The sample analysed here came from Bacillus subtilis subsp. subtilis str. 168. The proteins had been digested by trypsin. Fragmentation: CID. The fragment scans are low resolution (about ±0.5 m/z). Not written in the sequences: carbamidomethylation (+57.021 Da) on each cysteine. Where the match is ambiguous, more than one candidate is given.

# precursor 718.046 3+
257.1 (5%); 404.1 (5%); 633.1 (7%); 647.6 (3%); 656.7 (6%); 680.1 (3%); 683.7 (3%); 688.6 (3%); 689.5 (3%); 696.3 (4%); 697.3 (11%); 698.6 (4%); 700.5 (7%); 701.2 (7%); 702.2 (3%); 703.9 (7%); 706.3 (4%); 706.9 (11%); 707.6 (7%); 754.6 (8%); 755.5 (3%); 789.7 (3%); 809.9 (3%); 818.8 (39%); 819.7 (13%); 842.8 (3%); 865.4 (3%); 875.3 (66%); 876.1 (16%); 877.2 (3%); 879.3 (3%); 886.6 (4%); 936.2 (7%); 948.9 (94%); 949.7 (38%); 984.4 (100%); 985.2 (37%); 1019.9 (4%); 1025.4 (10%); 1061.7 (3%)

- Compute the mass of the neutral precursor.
  2151.116 Da. Working: subtract the proton mass 1.00728 from the m/z, then multiply by 3.

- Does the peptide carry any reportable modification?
  No modification to report.

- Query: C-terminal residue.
  Residue: lysine (K).

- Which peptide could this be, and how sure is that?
  NAAFIQDQLQFLERTVMK
Confidence: 0.99

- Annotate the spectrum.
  {"b3+": 257.1, "b4+": 404.1, "y11++": 697.3, "y12++": 754.6, "y13++": 818.8, "y14++": 875.3, "y15++": 948.9, "y16++": 984.4}

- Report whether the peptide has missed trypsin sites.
  n = 1; after R14.

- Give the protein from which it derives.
  Putative cysteine ligase BshC (bshC, P55342), residues 458 to 475.